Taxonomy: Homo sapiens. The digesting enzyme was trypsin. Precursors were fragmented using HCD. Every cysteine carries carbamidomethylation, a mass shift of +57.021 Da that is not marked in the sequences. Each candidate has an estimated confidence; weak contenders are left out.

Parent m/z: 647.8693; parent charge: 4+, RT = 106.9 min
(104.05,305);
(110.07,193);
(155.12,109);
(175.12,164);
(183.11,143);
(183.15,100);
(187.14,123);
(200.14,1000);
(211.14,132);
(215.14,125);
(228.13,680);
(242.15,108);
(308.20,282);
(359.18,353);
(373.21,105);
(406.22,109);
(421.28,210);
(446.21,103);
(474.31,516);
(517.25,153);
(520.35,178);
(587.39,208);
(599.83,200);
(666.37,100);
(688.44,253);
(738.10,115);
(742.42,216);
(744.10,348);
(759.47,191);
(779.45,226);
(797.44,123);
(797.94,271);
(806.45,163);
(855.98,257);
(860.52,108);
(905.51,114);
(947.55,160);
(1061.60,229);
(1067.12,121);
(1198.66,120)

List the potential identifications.
NLMPPLLVVQTLAHNSTATLSVIR (0.99)

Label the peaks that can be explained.
y1+ = 175.12, y4+ = 474.31, y5+ = 587.39, y6+ = 688.44, y7+ = 759.47, y8+ = 860.52, y9+ = 947.55, y10+ = 1061.60, y11+ = 1198.66, y11++ = 599.83, y14++ = 742.42, y15++ = 806.45, y16++ = 855.98, y17++ = 905.51, y20++ = 1067.12, y21+++ = 744.10, b2+ = 228.13, b3+ = 359.18, b6+ = 666.37, b7+ = 779.45, y15-H2O++ = 797.44, y15-NH3++ = 797.94, a2+ = 200.14, PL-CO internal = 183.15, TL-CO internal = 187.14, PL internal = 211.14, TL internal = 215.14, PPL internal = 308.20, ATLS internal = 373.21, PPLL internal = 421.28, PPLLV internal = 520.35, immonium M = 104.05, immonium H = 110.07

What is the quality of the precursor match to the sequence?
Against the calculated m/z of 647.8703, the error is -1.5 ppm.

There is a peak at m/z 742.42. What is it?
The signal at m/z 742.42 is annotated y14++: the last 14 residues (TLAHNSTATLSVIR), charge 2+.

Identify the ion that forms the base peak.
m/z 200.14 = a2+; the first 2 residues (NL), charge 1+, minus CO.

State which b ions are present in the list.
b2, b3, b6 and b7.